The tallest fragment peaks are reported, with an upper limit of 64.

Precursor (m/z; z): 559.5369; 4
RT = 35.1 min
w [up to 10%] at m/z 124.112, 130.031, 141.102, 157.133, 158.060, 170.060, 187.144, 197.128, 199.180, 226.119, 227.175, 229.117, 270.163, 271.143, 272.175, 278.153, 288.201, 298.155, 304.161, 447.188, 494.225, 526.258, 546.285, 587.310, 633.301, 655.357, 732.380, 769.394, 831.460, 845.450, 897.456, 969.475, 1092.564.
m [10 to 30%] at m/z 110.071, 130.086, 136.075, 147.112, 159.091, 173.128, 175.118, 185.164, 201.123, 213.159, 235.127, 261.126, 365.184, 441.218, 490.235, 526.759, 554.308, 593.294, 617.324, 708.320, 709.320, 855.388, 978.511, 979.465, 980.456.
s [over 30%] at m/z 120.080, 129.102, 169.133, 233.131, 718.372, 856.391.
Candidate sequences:
1. WKELEMHSLALQNTLHER [90%]
Formula: C98H155N29O29S
Calculated monoisotopic mass: 2234.1266 Da
Backbone bonds with an ion: 7 of 17
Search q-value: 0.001
Protein match: Microtubule cross-linking factor 1 (MTCL1, Q9Y4B5)
Taxon: Homo sapiens
Assignments: 110.071 imm H, 159.091 imm W, 175.118 y1, 298.155 b2-NH3, 304.161 y2, 441.218 y3, 554.308 y4, 655.357 y5, 769.394 y6, 897.456 y7
Likely interfering peptide: M[+15.9949]IFDVESMK [z=2] - 147.112 y1, 261.126 b2, 278.153 y2, 365.184 y3, 494.225 y4, 593.294 y5, 708.320 y6, 855.388 y7

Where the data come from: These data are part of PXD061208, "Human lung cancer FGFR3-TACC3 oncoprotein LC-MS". Biological source: Homo sapiens. RIPA lysis, anti-FLAG M2 bead immunoprecipitation, FASP trypsin digestion; nanoLC (C18, 60 min gradient) on Orbitrap Exploris 480 with FAIMS (-40/-60 V), DDA HCD, label-free. The sample: strain: A549; material: cell lysate immunoprecipitate; genotype: FGFR3 overexpression; extract: anti-FLAG immunoprecipitation. Cleaved with trypsin. Acquired on Orbitrap Exploris 480 with HCD.